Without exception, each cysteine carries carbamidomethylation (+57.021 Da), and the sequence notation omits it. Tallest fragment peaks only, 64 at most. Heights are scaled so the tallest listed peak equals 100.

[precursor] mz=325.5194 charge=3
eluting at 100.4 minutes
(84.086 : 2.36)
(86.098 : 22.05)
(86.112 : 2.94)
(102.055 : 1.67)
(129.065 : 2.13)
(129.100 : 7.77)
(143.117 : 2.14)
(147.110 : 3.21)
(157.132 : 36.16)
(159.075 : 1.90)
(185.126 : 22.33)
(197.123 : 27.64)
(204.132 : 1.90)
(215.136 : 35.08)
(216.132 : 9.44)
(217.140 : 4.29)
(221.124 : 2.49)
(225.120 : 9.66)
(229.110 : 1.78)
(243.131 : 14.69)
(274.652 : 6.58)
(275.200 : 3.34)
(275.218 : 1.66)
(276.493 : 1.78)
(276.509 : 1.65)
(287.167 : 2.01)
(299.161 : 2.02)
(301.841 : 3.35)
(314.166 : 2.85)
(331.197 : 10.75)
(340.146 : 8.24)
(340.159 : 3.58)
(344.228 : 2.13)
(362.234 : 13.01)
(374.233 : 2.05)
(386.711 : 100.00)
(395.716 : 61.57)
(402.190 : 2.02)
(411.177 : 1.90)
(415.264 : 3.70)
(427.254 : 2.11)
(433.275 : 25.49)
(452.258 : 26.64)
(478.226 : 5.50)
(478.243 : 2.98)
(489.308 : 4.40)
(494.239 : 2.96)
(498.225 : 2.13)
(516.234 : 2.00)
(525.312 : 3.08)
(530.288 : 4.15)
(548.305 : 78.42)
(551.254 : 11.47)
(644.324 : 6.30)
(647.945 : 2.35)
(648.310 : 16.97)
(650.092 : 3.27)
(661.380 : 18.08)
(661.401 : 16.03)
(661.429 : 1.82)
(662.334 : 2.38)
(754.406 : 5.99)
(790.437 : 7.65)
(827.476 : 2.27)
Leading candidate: ALEIDASKK - near certain
Mods: none
Molecular formula: C42H75N11O15
Precursor error: -8.2 ppm
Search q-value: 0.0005
Neutral mass: 973.536 Da
Ions assigned: 147.11 y1, 275.20 y2, 362.23 y3, 433.28 y4, 217.14 y4 2+, 548.31 y5, 274.65 y5 2+, 661.38 y6, 331.20 y6 2+, 790.44 y7, 395.72 y7 2+, 452.26 y8 2+, 301.84 y8 3+, 185.13 b2, 314.17 b3, 427.25 b4, 129.10 y1-H2O, 344.23 y3-H2O, 415.26 y4-H2O, 530.29 y5-H2O, 386.71 y7-H2O 2+, 157.13 a2, 159.08 internal-AS, 215.14 internal-LE-CO, 216.13 internal-SK, 225.12 internal-LE-H2O, 243.13 internal-LE, 287.17 internal-ASK, 86.10 L/I immonium, 102.06 E immonium

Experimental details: The sample: organism: Helicobacter pylori. Digestion of the proteins employed trypsin.